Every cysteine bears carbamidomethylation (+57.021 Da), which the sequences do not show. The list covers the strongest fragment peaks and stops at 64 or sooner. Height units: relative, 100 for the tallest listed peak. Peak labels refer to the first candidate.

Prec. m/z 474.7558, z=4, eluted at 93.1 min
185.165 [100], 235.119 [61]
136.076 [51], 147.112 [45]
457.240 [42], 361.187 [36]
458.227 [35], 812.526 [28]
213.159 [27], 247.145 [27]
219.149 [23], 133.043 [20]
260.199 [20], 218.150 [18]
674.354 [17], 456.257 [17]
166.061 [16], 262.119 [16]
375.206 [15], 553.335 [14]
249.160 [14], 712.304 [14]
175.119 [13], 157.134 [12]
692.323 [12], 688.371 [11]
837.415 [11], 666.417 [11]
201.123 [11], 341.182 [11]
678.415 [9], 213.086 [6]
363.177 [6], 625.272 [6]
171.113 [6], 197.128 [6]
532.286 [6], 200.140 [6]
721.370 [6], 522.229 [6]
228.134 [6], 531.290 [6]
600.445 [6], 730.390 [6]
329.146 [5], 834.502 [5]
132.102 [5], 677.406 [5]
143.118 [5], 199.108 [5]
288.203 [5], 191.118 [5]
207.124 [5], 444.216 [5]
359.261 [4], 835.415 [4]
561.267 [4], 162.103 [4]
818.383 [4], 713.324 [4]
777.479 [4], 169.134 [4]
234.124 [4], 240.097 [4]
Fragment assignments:
185.165 a2+
147.112 y1+
812.526 y7+
213.159 b2+
133.043 imm(C(cam))
260.199 y2+
553.335 int PDKLV
712.304 int PHQFDS
837.415 b7+
666.417 int PDKLVL
341.182 int PDK
363.177 int PHQ
625.272 int PHQFD
600.445 y5+
359.261 y3+
Top candidate: VIPHQFDSCPDKLVLK
Probability correct: 90%
Alternatives: none in contention
Mods: only the fixed ones; Bond coverage: 7 of 15; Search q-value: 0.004; Precursor neutral mass: 1894.994 Da

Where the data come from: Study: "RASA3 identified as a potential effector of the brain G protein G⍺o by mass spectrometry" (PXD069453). Organism(s): Mus musculus. Sample conditions: material: whole brain lysate immunoprecipitate; treatment: anti-Gαo IP, GTPγS; dose: 100 µM nucleotide; extract: gel plug in-gel tryptic digest. Proteolysis: trypsin. The instrument in this experiment was Q Exactive Plus.